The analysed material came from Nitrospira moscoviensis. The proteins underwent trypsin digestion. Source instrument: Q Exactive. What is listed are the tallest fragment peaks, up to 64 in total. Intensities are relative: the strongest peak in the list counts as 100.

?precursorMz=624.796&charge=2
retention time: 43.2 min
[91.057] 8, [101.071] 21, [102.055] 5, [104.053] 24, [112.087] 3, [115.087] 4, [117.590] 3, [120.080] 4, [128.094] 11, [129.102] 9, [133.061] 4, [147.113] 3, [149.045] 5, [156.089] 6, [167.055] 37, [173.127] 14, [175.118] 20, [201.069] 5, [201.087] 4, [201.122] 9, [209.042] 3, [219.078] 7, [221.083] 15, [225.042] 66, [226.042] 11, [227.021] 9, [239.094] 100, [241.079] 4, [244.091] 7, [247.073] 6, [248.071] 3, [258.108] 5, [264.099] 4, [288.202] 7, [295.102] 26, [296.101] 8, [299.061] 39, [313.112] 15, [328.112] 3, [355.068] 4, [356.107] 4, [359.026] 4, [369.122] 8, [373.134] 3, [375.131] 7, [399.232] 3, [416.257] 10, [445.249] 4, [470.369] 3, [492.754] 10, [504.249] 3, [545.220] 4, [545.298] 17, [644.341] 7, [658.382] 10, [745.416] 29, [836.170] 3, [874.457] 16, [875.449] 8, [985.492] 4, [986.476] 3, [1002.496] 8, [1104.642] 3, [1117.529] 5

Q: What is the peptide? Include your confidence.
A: MDQESLEQIR
Match probability: 99%

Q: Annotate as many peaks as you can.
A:
y6	745.416
imm. M	104.053
imm. Q	101.071
y1	175.118
y4	545.298
y7	874.457
y5	658.382
y3	416.257
y8-H2O^2	492.754
y8	1002.496
a2	219.078
b3	375.131
y2	288.202
b2	247.073
y9	1117.529
imm. E	102.055
y8-NH3	985.492
imm. R-NH3	112.087
y3-NH3	399.232
internal-DQE	373.134

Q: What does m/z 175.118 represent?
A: The signal at m/z 175.118 corresponds to y1, namely the last residue (R), charge 1+.

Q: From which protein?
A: Uncharacterized protein (NITMOv2_4420, A0A0K2GIM0), residues 1 to 10.